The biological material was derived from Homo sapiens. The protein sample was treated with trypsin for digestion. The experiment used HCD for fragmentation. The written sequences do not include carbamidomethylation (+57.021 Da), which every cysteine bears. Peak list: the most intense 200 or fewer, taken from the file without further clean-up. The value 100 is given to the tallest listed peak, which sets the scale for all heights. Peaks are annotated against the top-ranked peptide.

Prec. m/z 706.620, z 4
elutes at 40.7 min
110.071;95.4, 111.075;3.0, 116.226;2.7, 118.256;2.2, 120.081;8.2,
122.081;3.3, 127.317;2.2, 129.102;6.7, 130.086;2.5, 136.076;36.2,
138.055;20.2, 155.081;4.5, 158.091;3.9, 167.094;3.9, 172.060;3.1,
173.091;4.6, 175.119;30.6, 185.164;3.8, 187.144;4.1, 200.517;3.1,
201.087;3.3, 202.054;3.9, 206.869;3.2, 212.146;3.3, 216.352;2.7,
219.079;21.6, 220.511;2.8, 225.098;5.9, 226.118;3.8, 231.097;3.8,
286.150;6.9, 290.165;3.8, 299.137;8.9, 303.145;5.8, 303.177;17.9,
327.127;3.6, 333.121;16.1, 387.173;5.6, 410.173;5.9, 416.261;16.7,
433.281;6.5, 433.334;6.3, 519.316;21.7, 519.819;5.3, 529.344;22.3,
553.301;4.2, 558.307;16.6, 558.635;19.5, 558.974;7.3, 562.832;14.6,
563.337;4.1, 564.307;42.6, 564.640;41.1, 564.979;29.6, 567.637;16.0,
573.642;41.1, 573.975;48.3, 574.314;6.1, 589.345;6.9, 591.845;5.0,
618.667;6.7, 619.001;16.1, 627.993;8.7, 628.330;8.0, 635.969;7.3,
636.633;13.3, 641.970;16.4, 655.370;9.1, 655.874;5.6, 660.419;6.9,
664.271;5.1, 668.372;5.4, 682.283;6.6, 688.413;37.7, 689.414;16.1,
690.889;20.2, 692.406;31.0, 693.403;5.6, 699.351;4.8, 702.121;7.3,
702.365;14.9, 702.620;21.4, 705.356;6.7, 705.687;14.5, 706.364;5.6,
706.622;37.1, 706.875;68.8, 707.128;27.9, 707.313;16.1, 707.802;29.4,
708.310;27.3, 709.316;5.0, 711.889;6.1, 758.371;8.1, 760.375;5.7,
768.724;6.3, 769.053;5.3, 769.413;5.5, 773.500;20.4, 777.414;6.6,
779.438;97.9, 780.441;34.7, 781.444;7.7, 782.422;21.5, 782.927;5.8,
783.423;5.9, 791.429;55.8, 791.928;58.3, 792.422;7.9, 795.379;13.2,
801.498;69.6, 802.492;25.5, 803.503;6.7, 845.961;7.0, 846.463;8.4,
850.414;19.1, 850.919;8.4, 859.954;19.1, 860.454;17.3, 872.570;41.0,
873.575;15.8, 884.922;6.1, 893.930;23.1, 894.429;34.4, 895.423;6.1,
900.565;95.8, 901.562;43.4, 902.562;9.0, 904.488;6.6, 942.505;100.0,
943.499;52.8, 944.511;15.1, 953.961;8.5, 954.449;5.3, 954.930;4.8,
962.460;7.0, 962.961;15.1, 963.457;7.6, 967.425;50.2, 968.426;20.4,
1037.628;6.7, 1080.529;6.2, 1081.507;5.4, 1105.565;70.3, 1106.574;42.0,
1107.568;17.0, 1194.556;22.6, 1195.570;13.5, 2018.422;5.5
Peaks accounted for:
175.119 → y(1) +R
303.177 → y(2) +Q
416.261 → y(3) +I
529.344 → y(4) +I
692.406 → y(5) +Y
779.438 → y(6) +S
942.505 → y(7) +Y
1105.565 → y(8) +Y
850.414 → y(15)^2+
893.930 → y(16)^2+ +S
962.460 → y(17)^2+ +H
641.970 → y(17)^3+
589.345 → b(5)
688.413 → b(6) +V
801.498 → b(7) +L
900.565 → b(8) +V
1037.628 → b(9) +H
519.316 → b(9)^2+
562.832 → b(10)^2+ +S
655.370 → b(12)^2+ +GQ
690.889 → b(13)^2+ +A
791.429 → b(16)^2+ +SGG
859.954 → b(17)^2+ +H
573.642 → b(17)^3+
627.993 → b(18)^3+ +Y
158.091 → y(1)-NH3
286.150 → y(2)-NH3
884.922 → y(16)-H2O^2+
303.145 → b(2)-NH3
782.422 → b(16)-H2O^2+
660.419 → a(6)
773.500 → a(7)
872.570 → a(8)
702.121 → precursor-H2O^4+
702.365 → precursor-NH3^4+
706.622 → precursor^4+
225.098 → int. HS
110.071 → Imm-H
136.076 → Imm-Y
111.075 → Imm-H iso1
519.819 → b(9)^2+ iso1
563.337 → b(10)^2+ iso1
573.975 → b(17)^3+ iso1
574.314 → b(17)^3+ iso2
628.330 → b(18)^3+ iso1
655.874 → b(12)^2+ iso1
689.414 → b(6) iso1
693.403 → y(5) iso1
702.620 → precursor-NH3^4+ iso1
706.875 → precursor^4+ iso1
707.128 → precursor^4+ iso2
780.441 → y(6) iso1
781.444 → y(6) iso2
782.927 → b(16)-H2O^2+ iso1
783.423 → b(16)-H2O^2+ iso2
791.928 → b(16)^2+ iso1
850.919 → y(15)^2+ iso1
860.454 → b(17)^2+ iso1
873.575 → a(8) iso1
894.429 → y(16)^2+ iso1
901.562 → b(8) iso1
902.562 → b(8) iso2
962.961 → y(17)^2+ iso1
963.457 → y(17)^2+ iso2
1106.574 → y(8) iso1
1107.568 → y(8) iso2
Putative peptide: YRLVGVLVHSGQASGGHYYSYIIQR
Certainty: secure, 99%
Modified residues: none; Intensity explained: 66%; Observed mass: 2822.451 Da; Order not fixed by the main ion series: Y1-G5, G11-Q12, S14-G16